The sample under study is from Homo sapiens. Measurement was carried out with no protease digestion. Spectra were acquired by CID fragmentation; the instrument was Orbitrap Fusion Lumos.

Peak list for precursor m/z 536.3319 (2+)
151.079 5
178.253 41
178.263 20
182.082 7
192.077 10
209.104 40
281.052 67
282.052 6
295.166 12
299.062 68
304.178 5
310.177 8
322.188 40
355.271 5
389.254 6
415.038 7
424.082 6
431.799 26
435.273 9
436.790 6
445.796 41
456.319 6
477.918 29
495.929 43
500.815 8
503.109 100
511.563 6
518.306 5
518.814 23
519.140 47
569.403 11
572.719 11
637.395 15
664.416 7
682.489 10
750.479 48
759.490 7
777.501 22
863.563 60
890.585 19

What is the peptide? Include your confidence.
1. AHILTKILY | 0.99

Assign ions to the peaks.
182.08 y1, 209.10 b2, 295.17 y2, 304.18 b3-18, 322.19 b3, 355.27 internal KIL, 389.25 b7^2, 435.27 b4, 436.79 b8-18^2, 445.80 b8^2, 456.32 internal ILTK, 500.82 y8^2, 518.31 b5-18, 637.40 y5, 664.42 b6, 750.48 y6, 759.49 b7-18, 777.50 b7, 863.56 y7, 890.59 b8

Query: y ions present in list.
y1, y2, y5, y6, y7 and y8.

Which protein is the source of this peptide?
Coatomer subunit gamma-1 (COPG1, Q9Y678), residues 45 to 53.

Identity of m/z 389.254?
m/z 389.254 is due to b7^2, that is, the first 7 residues (AHILTKI), charge 2+.

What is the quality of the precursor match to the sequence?
That is an error of +0.4 ppm, since the calculated m/z is 536.3317.